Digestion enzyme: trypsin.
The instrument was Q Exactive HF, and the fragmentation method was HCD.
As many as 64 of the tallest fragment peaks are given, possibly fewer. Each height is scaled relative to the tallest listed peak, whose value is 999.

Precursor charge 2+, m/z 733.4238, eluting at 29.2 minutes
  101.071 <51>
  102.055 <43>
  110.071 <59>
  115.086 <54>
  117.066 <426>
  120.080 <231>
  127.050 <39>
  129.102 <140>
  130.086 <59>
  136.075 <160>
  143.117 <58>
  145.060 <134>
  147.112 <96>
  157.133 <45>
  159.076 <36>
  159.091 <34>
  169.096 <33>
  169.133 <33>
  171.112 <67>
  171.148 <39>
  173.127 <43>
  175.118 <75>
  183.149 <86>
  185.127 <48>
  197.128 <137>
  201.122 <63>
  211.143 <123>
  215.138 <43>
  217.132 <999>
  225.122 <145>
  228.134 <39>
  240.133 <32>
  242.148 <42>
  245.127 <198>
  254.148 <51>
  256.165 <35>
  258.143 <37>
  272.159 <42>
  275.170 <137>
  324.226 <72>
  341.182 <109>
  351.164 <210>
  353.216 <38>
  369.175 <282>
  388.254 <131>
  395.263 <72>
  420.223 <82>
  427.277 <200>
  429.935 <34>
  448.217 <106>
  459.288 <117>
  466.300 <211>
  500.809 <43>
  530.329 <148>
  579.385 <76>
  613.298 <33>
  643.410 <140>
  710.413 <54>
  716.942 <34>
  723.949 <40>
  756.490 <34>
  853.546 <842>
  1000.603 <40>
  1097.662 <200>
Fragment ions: Q immonium = 101.071, int GS-28 = 117.066, F immonium = 120.080, int GS-18 = 127.050, y1-18 = 129.102, y1-17 = 130.086, int LG-28 = 143.117, int GS = 145.060, y1 = 147.112, int LA-28 = 157.133, int LG = 171.112, int PL-28 = 183.149, int LA = 185.127, a2 = 197.128, y2-17 = 201.122, int PL = 211.143, int PF-28 = 217.132, b2 = 225.122, int AIG = 242.148, int PF = 245.127, a3 = 254.148, int LAA = 256.165, y3-17 = 258.143, y3 = 275.170, int PLL = 324.226, a4 = 341.182, b4-18 = 351.164, b4 = 369.175, y4 = 388.254, int PLLA = 395.263, y9^2 = 427.277, b5-18 = 448.217, y5 = 459.288, int PLLAA = 466.300, y10^2 = 500.809, y6 = 530.329, int PLLAAI = 579.385, b6 = 613.298, y7 = 643.410, y8 = 756.490, y9 = 853.546, y10 = 1000.603, y11 = 1097.662
Likeliest peptide: (pyro)-QLGSPFPLLAAIGAK
ID confidence: very high, 99%
Modified residues: cyclisation to pyroglutamate on the N-terminus
Theoretical neutral mass: 1464.8341 Da
Mass error: -0.7 ppm
Bonds covered: 11 of 14
Order taken from the database: Q1-L2, G3-S4, G13-A14